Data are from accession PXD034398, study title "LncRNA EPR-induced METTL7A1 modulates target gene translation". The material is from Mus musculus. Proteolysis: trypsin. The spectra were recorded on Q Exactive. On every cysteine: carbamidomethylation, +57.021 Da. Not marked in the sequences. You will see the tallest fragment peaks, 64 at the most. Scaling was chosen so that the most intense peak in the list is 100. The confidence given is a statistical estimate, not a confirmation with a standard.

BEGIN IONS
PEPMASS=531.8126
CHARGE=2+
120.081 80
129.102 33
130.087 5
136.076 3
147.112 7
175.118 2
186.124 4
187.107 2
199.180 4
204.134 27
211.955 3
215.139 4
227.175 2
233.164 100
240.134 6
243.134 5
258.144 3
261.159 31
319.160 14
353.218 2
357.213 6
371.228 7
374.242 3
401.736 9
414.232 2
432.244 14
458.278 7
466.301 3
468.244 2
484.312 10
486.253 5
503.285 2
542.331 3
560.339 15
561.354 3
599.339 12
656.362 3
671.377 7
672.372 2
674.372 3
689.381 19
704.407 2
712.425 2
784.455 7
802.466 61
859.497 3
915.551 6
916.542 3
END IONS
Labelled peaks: 147.112 (y1) | 204.134 (y2) | 319.160 (y3) | 432.244 (y4) | 560.339 (y5) | 689.381 (y6) | 802.466 (y7) | 401.736 (y7^2) | 915.551 (y8) | 458.278 (y8^2) | 261.159 (b2) | 374.242 (b3) | 503.285 (b4) | 859.497 (b7) | 129.102 (y1-H2O) | 130.087 (y1-NH3) | 186.124 (y2-H2O) | 187.107 (y2-NH3) | 414.232 (y4-H2O) | 542.331 (y5-H2O) | 671.377 (y6-H2O) | 784.455 (y7-H2O) | 233.164 (a2) | 199.180 (int. IL-CO) | 215.139 (int. LE-CO) | 227.175 (int. IL) | 240.134 (int. EK-H2O) | 243.134 (int. LE) | 258.144 (int. EK) | 353.218 (int. LEK-H2O) | 357.213 (int. KID) | 371.228 (int. LEK) | 484.312 (int. ILEK) | 486.253 (int. EKID) | 120.081 (immonium F)
Ranking:
  FILEKIDGK: 0.99
Mods: none; Chemical formula: C50H83N11O14; Mass error: -1.4 ppm; Cleavages seen: 8 of 8; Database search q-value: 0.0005; Organism: Mus musculus; Order taken from the database: none